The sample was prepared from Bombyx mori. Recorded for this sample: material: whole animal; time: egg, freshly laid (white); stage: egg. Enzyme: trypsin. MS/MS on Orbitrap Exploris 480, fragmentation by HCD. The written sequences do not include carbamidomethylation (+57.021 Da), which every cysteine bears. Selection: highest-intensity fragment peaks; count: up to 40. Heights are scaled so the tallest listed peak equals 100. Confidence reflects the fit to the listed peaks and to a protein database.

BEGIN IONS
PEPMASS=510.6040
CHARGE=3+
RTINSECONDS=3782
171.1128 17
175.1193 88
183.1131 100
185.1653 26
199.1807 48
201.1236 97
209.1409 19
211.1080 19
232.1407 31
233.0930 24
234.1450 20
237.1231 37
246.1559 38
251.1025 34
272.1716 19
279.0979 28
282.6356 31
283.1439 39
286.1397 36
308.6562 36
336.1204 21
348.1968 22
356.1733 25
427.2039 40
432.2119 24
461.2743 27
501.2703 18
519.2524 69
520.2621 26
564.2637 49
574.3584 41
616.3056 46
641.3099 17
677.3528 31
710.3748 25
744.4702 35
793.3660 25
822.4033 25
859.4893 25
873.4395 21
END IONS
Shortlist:
- FAHVADVLLHHDR, 99%
Modifications: none
Theoretical neutral mass: 1528.7899 Da
Precursor mass error: +0.2 ppm
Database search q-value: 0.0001
Measured neutral mass: 1528.790 Da
Residues the ladder does not order: F1-H3, V4-D6, V7-L8, H11-D12
Fragment annotation: y1 175.1193; y4 564.2637; y3 427.2039; int. VAD 286.1397; y5 677.3528; y4++ 282.6356; b3 356.1733; b6 641.3099